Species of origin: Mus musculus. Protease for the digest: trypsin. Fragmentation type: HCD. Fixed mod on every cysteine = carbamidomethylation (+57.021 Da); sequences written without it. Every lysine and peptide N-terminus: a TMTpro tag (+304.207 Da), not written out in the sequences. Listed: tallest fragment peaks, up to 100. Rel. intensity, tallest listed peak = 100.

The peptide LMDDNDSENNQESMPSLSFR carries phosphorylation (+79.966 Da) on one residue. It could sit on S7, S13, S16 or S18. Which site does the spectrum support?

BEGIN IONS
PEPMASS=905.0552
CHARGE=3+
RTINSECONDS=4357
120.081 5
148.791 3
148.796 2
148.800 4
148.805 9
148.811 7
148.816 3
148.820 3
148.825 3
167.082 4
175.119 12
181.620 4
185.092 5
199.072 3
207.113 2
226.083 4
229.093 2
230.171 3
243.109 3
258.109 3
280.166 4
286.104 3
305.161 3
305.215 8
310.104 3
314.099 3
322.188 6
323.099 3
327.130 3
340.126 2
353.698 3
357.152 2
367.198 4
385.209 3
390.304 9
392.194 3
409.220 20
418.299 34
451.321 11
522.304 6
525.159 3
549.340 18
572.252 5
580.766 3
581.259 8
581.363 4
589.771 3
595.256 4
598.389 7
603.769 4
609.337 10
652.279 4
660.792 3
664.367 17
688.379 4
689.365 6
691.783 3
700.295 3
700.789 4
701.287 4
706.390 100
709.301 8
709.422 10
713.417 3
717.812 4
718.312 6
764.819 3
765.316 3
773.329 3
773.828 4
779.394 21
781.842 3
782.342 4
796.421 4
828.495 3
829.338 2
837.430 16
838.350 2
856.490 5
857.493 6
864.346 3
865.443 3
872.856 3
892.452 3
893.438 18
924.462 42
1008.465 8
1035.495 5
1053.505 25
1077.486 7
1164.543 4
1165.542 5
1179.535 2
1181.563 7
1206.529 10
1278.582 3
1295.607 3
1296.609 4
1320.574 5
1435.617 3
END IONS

The ion evidence from y8 at 924.462, y9 at 1053.505 and y10 at 1181.563 matches a modified S7 and not a modification on S13. Modification at S7 explains y6 at 706.390, y8 at 924.462 and y9 at 1053.505; modification at S16 does not. The ions y6 at 706.390, y8 at 924.462 and y9 at 1053.505 fit S7 and not S18. S7 is the site: LMDDNDS[+79.9663]ENNQESMPSLSFR.

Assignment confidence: 99%
Peaks accounted for: y6 at 706.390 | y8 at 924.462 | b1 at 418.299 | y9 at 1053.505 | b4 at 779.394 | y3 at 409.220 | b5 at 893.438 | b2 at 549.340 | b3 at 664.367 | y7 at 837.430 | y1 at 175.119 | b8-H3PO4 at 1206.529 | y5 at 609.337 | a1 at 390.304 | cleaved tag at 305.215 | b6 at 1008.465 | b7-H3PO4 at 1077.486 | y10 at 1181.563 | y2 at 322.188 | y4 at 522.304 | y6-NH3 at 689.365 | y10-NH3 iso1 at 1165.542 | y9-H2O at 1035.495 | imm(F) at 120.081 | b9-H3PO4 at 1320.574 | PS internal at 185.092 | y10-NH3 at 1164.543 | y6-H2O at 688.379 | PS-H2O internal at 167.082 | y11 iso1 at 1296.609 | y11 at 1295.607 | y6^2 at 353.698 | NQ internal at 243.109 | PSLS internal at 385.209 | a5 at 865.443 | y2-NH3 at 305.161 | y3-NH3 at 392.194 | y11-NH3 at 1278.582 | QE internal at 258.109 | NNQ internal at 357.152 | NN internal at 229.093